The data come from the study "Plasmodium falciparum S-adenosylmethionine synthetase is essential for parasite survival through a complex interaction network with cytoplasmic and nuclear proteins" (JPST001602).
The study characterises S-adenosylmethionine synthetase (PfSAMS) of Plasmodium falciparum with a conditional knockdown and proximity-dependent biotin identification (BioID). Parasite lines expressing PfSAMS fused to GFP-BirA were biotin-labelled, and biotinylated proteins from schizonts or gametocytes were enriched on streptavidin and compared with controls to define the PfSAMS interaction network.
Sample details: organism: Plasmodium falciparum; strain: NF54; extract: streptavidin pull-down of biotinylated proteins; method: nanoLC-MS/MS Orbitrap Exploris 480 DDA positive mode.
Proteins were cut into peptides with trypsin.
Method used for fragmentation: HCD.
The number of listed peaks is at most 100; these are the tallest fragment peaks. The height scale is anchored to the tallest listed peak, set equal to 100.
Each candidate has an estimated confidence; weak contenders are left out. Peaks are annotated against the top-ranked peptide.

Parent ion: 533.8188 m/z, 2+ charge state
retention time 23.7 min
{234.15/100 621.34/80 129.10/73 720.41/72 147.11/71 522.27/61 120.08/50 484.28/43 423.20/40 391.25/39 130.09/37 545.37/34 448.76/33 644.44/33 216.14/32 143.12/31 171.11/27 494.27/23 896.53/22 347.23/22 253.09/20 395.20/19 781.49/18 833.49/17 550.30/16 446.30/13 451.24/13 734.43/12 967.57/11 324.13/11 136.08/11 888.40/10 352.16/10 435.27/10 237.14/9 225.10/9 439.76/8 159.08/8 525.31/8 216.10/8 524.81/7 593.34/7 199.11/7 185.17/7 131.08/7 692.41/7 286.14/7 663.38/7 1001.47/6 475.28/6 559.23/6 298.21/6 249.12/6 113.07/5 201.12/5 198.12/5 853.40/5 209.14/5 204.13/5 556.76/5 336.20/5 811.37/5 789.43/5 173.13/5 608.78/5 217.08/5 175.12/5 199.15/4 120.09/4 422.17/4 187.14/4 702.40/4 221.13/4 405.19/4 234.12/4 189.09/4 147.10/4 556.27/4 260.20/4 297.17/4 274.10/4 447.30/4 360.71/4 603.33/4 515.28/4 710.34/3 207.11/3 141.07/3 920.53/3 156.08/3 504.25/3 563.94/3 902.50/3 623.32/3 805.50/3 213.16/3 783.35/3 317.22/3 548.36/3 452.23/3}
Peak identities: 147.11 = y1 +K | 234.15 = y2 +S | 347.23 = y3 +I | 446.30 = y4 +V | 545.37 = y5 +V | 644.44 = y6 +V | 781.49 = y7 +H | 391.25 = y7++ | 896.53 = y8 +D | 448.76 = y8++ | 967.57 = y9 +A | 484.28 = y9++ | 171.11 = b2 +VA | 286.14 = b3 +D | 423.20 = b4 +H | 522.27 = b5 +V | 621.34 = b6 +V | 720.41 = b7 +V | 360.71 = b7++ | 833.49 = b8 +I | 920.53 = b9 +S | 129.10 = y1-H2O | 130.09 = y1-NH3 | 216.14 = y2-H2O | 439.76 = y8-H2O++ | 475.28 = y9-H2O++ | 405.19 = b4-H2O | 603.33 = b6-H2O | 702.40 = b7-H2O | 902.50 = b9-H2O | 143.12 = a2 | 395.20 = a4 | 494.27 = a5 | 593.34 = a6 | 692.41 = a7 | 805.50 = a8 | 524.81 = precursor-H2O++ | 525.31 = precursor-NH3++ | 173.13 = int. IS-CO | 185.17 = int. VI-CO | 199.15 = int. VV | 201.12 = int. IS | 209.14 = int. HV-CO | 213.16 = int. VI | 225.10 = int. DH-CO | 237.14 = int. HV | 253.09 = int. DH | 298.21 = int. VVV | 324.13 = int. ADH | 336.20 = int. HVV | 352.16 = int. DHV | 435.27 = int. HVVV
Proposed sequence: VADHVVVISK (prob. 99%)
Chemical formula: C48H83N13O14; Calculated mass: 1065.6182 Da; Explained intensity: 79%; Cleavages seen: 9 of 9; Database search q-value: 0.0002; Neutral mass: 1065.623 Da